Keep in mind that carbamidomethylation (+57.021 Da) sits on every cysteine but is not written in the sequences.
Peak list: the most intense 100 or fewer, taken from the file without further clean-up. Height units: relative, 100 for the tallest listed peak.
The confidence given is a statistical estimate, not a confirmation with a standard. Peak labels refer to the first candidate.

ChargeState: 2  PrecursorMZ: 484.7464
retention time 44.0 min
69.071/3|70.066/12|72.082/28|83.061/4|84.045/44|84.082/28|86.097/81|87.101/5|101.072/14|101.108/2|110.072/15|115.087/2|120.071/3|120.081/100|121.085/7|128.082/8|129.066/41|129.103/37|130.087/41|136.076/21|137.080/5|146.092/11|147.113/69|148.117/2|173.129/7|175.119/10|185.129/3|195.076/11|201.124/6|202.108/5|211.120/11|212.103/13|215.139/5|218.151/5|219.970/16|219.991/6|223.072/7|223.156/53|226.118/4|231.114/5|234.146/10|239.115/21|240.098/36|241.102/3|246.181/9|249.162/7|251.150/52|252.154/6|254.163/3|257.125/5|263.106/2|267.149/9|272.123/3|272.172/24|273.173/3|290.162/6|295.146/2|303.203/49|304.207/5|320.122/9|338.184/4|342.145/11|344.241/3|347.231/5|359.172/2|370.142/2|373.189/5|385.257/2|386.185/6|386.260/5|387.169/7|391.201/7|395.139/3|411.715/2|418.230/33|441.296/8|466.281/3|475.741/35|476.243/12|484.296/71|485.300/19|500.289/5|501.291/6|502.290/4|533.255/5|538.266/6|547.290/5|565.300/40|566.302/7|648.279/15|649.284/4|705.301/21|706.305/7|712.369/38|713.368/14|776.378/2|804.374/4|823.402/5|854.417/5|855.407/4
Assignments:
147.11	y1 +K
246.18	y2 +V
303.20	y3 +G
418.23	y4 +D
565.30	y5 +F
712.37	y6 +F
257.13	b2 +QQ
129.10	y1-H2O
130.09	y1-NH3
547.29	y5-H2O
823.40	y7-NH3
411.72	y7-H2O²⁺
239.12	b2-H2O
240.10	b2-NH3
386.19	b3-H2O
387.17	b3-NH3
533.26	b4-H2O
648.28	b5-H2O
705.30	b6-H2O
804.37	b7-H2O
101.07	a1
475.74	prec-H2O²⁺
263.11	FD internal
267.15	FF-CO internal
272.12	DGV internal
295.15	FF internal
320.12	FDG internal
72.08	Imm-V
84.05	Imm-Q-NH3
84.08	Imm-K-NH3
101.11	Imm-K
120.08	Imm-F
121.09	Imm-F iso1
148.12	y1 iso1
241.10	b2-NH3 iso1
304.21	y3 iso1
476.24	prec-H2O²⁺ iso1
566.30	y5 iso1
649.28	b5-H2O iso1
706.31	b6-H2O iso1
713.37	y6 iso1
Proposed peptide: QQFFDGVK [99%]
PTMs: none
Formula: C45H65N11O13
Theoretical neutral mass: 967.4763 Da
Precursor error: +2.0 ppm
Share of listed intensity explained: 54%
Bonds covered: 6 of 7
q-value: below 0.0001
Neutral mass: 967.478 Da
Residues the ladder does not order: none

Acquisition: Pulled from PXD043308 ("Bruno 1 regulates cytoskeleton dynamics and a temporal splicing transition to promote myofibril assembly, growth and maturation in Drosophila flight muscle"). The biological source of the sample is Drosophila melanogaster. Experimental condition: material: flight muscle. Proteins were cut into peptides with trypsin. Precursors were fragmented using HCD; instrument: Q Exactive HF.